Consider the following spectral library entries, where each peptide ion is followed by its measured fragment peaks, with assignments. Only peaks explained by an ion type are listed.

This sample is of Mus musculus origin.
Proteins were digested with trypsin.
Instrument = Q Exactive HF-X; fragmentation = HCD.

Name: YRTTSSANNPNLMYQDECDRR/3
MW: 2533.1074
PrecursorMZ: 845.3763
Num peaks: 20
175.12 78 y1
212.10 34 internal NP
303.15 51 b2-NH3
320.17 24 b2
331.22 75 y2
339.65 100 y5(2+)
595.26 16 b11-NH3(2+)
603.78 22 b11(2+)
660.32 31 b12(2+)
904.35 20 y7-NH3
963.41 21 y16(2+)
967.46 23 a9
995.45 90 b9
1006.94 25 y17(2+)
1057.45 27 y18(2+)
1067.42 36 y8-NH3
1107.98 79 y19(2+)
1206.56 25 b11
1856.82 45 b16
2203.93 46 b19
Confidence: 99%

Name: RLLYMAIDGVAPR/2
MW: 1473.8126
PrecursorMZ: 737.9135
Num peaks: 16
136.08 34 Y immonium
175.12 30 y1
255.15 37 y2-NH3
326.18 11 y3-NH3
499.30 100 y5
729.40 59 precursor-NH3(2+)
929.48 6 y9
959.50 6 b8-NH3
976.53 59 b8
1033.54 8 b9
1092.55 7 y10
1132.61 6 b10
1175.65 7 a11
1203.65 13 b11
1205.63 6 y11
1318.72 9 y12
Confidence: 99%